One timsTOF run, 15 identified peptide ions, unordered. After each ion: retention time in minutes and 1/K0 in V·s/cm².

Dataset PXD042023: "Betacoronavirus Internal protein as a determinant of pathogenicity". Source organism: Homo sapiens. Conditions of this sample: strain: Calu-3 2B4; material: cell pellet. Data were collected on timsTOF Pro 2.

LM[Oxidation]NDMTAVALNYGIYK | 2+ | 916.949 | 42.5 min | 1.126
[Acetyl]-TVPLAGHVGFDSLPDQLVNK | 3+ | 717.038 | 30.5 min | 1.013
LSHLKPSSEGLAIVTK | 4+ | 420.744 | 24.7 min | 0.767
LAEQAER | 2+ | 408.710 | 1.7 min | 0.745
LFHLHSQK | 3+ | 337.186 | 9.5 min | 0.697
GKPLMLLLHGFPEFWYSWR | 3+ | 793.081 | 52.6 min | 0.977
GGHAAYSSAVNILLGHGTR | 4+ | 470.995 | 33.7 min | 0.816
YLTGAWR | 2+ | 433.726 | 24.7 min | 0.776
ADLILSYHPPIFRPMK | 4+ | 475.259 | 40.8 min | 0.825
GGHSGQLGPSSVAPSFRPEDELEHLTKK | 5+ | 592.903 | 35.0 min | 0.901
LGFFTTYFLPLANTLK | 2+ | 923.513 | 56.4 min | 1.174
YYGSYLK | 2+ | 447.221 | 21.1 min | 0.822
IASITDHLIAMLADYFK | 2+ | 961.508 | 57.2 min | 1.214
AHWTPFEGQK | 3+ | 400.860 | 20.9 min | 0.751
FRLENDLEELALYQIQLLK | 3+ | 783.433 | 54.4 min | 1.038